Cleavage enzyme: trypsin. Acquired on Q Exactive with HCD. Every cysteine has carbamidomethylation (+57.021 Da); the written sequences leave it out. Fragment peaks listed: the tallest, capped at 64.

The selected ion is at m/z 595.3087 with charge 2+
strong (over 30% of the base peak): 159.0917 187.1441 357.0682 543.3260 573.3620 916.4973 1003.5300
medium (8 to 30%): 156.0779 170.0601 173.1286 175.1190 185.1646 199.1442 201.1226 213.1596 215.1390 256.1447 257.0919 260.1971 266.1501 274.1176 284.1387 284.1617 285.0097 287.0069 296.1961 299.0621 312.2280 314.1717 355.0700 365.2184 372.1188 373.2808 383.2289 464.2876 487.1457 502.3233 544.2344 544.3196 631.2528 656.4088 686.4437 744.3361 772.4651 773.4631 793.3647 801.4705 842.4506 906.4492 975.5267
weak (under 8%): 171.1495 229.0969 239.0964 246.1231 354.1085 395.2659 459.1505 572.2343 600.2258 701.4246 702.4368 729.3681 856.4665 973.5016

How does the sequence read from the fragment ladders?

The precursor ion (m/z 595.3087, charge 2+) has a neutral mass of 1188.603 Da.

y-ion ladder, read starting at the C-terminus, from H2O plus a proton (19.018):
y2 260.1971: +241.1793 = possibly K + L/I
y3 373.2808: +113.0837 = L/I
y4 502.3233: +129.0425 = E
y5 573.3620: +71.0387 = A
y6 686.4437: +113.0817 = L/I
y7 801.4705: +115.0268 = D
y8 916.4973: +115.0268 = D
y9 1003.5300: +87.0327 = S
Spacing between the final y ion and MH+: 186.08 = W

Partial sequence: WSDDLAEL{241.1793}. Mass does not tell L from I, so L stands for either.

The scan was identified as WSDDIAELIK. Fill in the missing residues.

241.1793 Da is IK, whose residues add up to 241.179.
The whole peptide comes to 1188.603 Da, against 1188.603 measured.

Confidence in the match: secure
Peak identities: {"y2 +IK": 260.1971, "y3 +L": 373.2808, "y4 +E": 502.3233, "y5 +A": 573.3620, "y6 +I": 686.4437, "y7 +D": 801.4705, "y8 +D": 916.4973, "y9 +S": 1003.5300, "b2 +WS": 274.1176, "a2": 246.1231, "internal-IAE": 314.1717, "immonium W": 159.0917}